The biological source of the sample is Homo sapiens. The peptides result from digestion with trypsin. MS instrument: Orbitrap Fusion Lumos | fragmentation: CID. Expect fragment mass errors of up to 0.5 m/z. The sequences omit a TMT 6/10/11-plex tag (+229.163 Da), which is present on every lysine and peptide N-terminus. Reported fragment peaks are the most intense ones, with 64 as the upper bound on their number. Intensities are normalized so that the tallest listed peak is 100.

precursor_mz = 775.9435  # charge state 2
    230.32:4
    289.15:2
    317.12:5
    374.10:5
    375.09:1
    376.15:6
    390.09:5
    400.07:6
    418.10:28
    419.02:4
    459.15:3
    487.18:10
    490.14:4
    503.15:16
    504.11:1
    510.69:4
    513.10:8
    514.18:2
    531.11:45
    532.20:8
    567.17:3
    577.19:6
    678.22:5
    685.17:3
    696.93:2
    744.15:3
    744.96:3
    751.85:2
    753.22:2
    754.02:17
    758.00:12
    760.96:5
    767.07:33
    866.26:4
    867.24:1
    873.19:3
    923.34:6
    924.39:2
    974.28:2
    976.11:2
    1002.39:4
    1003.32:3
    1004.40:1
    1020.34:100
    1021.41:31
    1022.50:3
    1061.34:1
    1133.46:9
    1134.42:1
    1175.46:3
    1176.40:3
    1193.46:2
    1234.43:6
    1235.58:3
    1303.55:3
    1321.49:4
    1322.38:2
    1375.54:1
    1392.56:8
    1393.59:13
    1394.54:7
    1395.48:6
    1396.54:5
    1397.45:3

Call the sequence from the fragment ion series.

The precursor is at m/z 775.9435, its charge is 2+, and its neutral mass is 1549.872 Da.

y series, reading in from the C-terminus, initial value water plus a proton (19.018):
y1 376.15: +357.13 = K(+229.16)
y2 490.14: +113.99 = N
y3 577.19: +87.05 = S
y4 678.22: +101.03 = T
y6 866.26: +188.04 = a mass that would fit G + M, or S + T
y7 923.34: +57.08 = G
y8 1020.34: +97.00 = P
y9 1133.46: +113.12 = L/I
y10 1234.43: +100.97 = T
What remains between the final y ion and the whole peptide (MH+)? 316.45 = S with the terminal +229.16

b ladder from the N-terminus, baseline proton = 1.007:
b1 317.12: +316.11 = S with the terminal +229.16
b2 418.10: +100.98 = T
b3 531.11: +113.01 = L/I
b5 685.17: +154.06 = a mass that would fit G + P
b7 873.19: +188.02 = a mass that would fit G + M, or S + T
b 1175.46: +302.27 = an unassigned stretch
Remainder from the last b ion to MH+ minus water: 357.41 = K(+229.16)

Partial sequence: STLPG[gap 188.02]TSNK. Any L could be I.

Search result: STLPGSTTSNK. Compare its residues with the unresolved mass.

188.02: ST, 188.080 by calculation
Whole peptide: calculated 1549.872 Da, measured 1549.872.

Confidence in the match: high
Peaks accounted for:
* 317.12 = b1
* 376.15 = y1
* 400.07 = b2-H2O
* 418.10 = b2
* 419.02 = b2 iso1
* 490.14 = y2
* 503.15 = a3
* 510.69 = y8²⁺
* 513.10 = b3-H2O
* 531.11 = b3
* 532.20 = b3 iso1
* 567.17 = y9²⁺
* 577.19 = y3
* 678.22 = y4
* 685.17 = b5
* 767.07 = prec-H2O²⁺
* 866.26 = y6
* 867.24 = y6 iso1
* 873.19 = b7
* 923.34 = y7
* 924.39 = y7 iso1
* 1002.39 = y8-H2O
* 1020.34 = y8
* 1021.41 = y8 iso1
* 1133.46 = y9
* 1134.42 = y9 iso1
* 1175.46 = b10
* 1176.40 = b10 iso1
* 1234.43 = y10
* 1235.58 = y10 iso1